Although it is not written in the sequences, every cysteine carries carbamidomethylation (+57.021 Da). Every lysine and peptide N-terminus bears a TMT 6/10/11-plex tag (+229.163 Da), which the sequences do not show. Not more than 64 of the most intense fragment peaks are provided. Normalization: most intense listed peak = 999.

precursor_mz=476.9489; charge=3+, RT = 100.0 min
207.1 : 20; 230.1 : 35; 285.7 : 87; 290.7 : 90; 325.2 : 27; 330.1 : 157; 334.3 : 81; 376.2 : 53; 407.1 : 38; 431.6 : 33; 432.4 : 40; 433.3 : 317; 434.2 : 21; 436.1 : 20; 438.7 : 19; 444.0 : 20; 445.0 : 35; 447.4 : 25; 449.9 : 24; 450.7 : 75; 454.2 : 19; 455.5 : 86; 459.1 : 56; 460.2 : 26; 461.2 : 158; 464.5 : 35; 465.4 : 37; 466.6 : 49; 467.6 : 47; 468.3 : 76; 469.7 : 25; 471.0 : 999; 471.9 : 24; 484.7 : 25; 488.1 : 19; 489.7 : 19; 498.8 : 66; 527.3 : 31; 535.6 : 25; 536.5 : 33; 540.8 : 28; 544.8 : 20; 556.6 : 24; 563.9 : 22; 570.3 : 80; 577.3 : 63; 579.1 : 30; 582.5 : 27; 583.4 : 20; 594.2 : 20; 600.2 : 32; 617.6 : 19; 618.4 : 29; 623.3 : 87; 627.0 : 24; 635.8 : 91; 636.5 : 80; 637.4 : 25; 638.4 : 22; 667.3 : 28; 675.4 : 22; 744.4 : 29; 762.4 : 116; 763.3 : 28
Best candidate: QLFGSPHGK
Confidence: 0.99
Next best: -
Modified residues: only the fixed ones; Monoisotopic mass: 1427.8291 Da; Precursor error: -2.9 ppm; Backbone bonds with an ion: 6 of 8; Termini: one end was not made by the enzyme; Stretches of unproven order: Q1-F3
Assigned peaks: 376.2 (y1), 433.3 (y2), 570.3 (y3), 285.7 (y3++), 667.3 (y4), 334.3 (y4++), 618.4 (b3), 675.4 (b4), 762.4 (b5), 330.1 (a1), 471.0 (precursor-H2O+++), 434.2 (y2 M+1), 763.3 (b5 M+1)

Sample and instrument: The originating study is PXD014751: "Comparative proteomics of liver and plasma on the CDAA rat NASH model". Source species: Rattus norvegicus. Experimental condition: strain: Han Wistar (RjHan:WI); time: 12 weeks on diet; diet: CDAA and CSAA animals mixed in one TMT plex. Peptides were generated by digestion with trypsin. MS instrument: Orbitrap Fusion Lumos | fragmentation: CID. Fragment masses are of low resolution, good to about 0.5 m/z.